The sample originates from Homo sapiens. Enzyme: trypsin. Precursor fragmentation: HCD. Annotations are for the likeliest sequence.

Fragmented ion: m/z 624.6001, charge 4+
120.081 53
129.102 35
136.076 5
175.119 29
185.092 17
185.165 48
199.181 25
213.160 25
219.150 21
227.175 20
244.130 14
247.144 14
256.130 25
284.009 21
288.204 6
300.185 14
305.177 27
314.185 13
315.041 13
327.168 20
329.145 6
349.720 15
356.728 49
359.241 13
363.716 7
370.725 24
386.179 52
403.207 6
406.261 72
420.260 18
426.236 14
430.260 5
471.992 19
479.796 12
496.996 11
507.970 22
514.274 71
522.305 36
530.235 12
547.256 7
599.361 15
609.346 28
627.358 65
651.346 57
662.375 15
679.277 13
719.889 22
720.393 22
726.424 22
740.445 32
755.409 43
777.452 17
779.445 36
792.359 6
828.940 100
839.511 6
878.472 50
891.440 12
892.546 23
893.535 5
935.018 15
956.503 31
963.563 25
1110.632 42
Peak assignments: y14^2 828.940, b4 514.274, b5 627.358, y5 651.346, imm. F 120.081, b3 386.179, y15^2 878.472, int. IV-CO 185.165, y13^2 755.409, y9 1110.632, y4 522.305, y6 779.445, b6 740.445, y1 175.119, b5-H2O 609.346, b5-H2O^2 305.177, int. II-CO 199.181, int. IV 213.160, y8 963.563, b6^2 370.725, y12^2+i 720.393, y12^2 719.889, int. VF-CO 219.150, int. II 227.175, b7^2 420.260, y11^2 662.375, a5 599.361, y16^2 935.018, int. VF 247.144, int. DK 244.130, b5^2 314.185, y3 359.241, y2 288.204, b7 839.511, int. DNV 329.145, imm. Y 136.076
Best match: RNDKIIVFADNVFALKEYAIR 99%
Mods: none; Elemental formula: C115H183N31O31; Theoretical neutral mass: 2494.3696 Da; Precursor error: +0.7 ppm; Explained intensity: 68%; Bond coverage: 16 of 20; From protein: General transcription and DNA repair factor IIH helicase/translocase subunit XPB (ERCC3, P19447); Organism: Homo sapiens; Neutral mass: 2494.371 Da; Residues whose order the peaks leave open: R1-D3, N11-V12, A14-L15